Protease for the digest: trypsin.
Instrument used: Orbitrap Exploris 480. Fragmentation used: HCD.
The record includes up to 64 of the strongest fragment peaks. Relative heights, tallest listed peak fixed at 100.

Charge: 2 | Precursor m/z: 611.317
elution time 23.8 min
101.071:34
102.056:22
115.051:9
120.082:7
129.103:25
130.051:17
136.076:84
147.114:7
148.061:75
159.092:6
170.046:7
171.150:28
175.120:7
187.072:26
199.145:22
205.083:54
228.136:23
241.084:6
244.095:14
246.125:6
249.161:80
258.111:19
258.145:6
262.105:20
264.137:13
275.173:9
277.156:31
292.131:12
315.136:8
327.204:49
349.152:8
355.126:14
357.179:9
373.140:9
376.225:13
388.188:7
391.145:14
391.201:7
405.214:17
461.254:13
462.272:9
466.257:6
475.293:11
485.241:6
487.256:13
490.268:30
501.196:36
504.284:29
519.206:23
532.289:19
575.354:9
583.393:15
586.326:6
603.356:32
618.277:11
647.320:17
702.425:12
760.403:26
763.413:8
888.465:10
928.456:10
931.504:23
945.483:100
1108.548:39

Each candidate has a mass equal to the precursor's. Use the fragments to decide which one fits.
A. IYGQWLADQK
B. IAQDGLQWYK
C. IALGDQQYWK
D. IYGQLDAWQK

D; IYGQLDAWQK. Series b and y, matched ions: 7 for A, 3 for B, 2 for C and 10 for D.

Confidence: high
Identified fragments: [(101.071, "immonium Q"), (129.103, "y1-H2O"), (136.076, "immonium Y"), (147.114, "y1"), (159.092, "immonium W"), (249.161, "a2"), (258.145, "y2-NH3"), (275.173, "y2"), (277.156, "b2"), (349.152, "int(YGQ)"), (357.179, "int(QLD)"), (461.254, "y3"), (532.289, "y4"), (647.320, "y5"), (760.403, "y6"), (888.465, "y7"), (928.456, "y8-NH3"), (945.483, "y8"), (1108.548, "y9")]
Apparently also in the isolation window: VVQYLVQEGGE [z=2] - y1 148.061, b2 199.145, y2 205.083, y3 262.105, b3 327.204, b4 490.268, y5 519.206, b5 603.356, y6 618.277, b6 702.425